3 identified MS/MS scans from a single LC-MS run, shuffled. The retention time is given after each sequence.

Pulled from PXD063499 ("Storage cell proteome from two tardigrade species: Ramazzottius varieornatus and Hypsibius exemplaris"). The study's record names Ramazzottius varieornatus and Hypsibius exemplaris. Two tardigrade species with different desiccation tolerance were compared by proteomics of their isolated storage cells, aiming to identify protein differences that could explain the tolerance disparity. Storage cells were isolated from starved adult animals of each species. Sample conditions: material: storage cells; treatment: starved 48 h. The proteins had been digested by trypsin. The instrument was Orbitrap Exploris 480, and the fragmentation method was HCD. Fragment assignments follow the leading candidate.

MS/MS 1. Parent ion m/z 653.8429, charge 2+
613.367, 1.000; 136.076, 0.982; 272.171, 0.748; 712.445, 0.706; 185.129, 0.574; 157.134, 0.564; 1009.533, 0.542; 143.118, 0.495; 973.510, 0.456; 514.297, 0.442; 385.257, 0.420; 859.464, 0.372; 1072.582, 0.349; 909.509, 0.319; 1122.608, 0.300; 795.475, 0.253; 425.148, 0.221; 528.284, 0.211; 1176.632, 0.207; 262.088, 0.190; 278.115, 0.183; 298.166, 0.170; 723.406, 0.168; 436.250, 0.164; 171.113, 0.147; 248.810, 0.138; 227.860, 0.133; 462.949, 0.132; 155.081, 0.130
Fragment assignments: 136.076 imm Y; 143.118 a2; 171.113 b2; 262.088 int NM(ox); 272.171 y2; 278.115 int YN; 385.257 y3; 425.148 int YNM(ox); 514.297 y4; 613.367 y5; 712.445 y6; 795.475 y7-64; 859.464 y7; 909.509 y8-64; 973.510 y8; 1072.582 y9-64
Putative peptide: GIYNM(ox)VVEIPR (0.99)
Eluted at 78.8 min

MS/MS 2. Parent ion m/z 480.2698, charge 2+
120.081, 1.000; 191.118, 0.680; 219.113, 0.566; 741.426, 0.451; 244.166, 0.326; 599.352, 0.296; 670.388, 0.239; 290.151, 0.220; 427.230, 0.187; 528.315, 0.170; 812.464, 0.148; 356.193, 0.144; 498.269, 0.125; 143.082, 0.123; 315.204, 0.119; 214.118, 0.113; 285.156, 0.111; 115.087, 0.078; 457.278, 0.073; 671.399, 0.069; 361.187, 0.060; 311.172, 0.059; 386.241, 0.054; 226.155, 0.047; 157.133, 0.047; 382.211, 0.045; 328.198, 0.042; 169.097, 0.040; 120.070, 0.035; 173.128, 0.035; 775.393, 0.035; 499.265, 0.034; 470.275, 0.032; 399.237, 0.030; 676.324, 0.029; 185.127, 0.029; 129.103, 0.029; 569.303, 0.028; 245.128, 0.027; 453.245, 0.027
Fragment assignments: 115.087 int AA-28; 120.081 imm F; 129.103 y1-18; 143.082 int AA; 169.097 int AP; 191.118 a2; 214.118 int AAA; 219.113 b2; 226.155 y2-18; 244.166 y2; 285.156 int AAAA; 290.151 b3; 311.172 int AAAP; 315.204 y3; 361.187 b4; 386.241 y4; 457.278 y5; 528.315 y6; 599.352 y7; 670.388 y8; 741.426 y9; 812.464 y10
Putative peptide: FAAAAAAAAPK (0.99)
Eluted at 38.0 min

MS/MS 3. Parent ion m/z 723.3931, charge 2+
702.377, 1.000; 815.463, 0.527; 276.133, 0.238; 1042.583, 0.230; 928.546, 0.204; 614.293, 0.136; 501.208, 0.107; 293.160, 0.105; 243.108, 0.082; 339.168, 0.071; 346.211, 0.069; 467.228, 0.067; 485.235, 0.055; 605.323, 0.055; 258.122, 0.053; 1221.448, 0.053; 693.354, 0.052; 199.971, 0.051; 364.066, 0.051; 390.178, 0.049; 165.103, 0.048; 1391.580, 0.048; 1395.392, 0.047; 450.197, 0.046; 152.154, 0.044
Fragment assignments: 243.108 int QN; 258.122 b3-18; 276.133 b3; 346.211 y4; 390.178 int FQN; 485.235 int PASTGA; 501.208 b5-17; 605.323 y7; 614.293 b6-17; 702.377 y8; 815.463 y9; 928.546 y10; 1042.583 y11
Putative peptide: GAFQNIIPASTGAAK (0.99)
Eluted at 73.8 min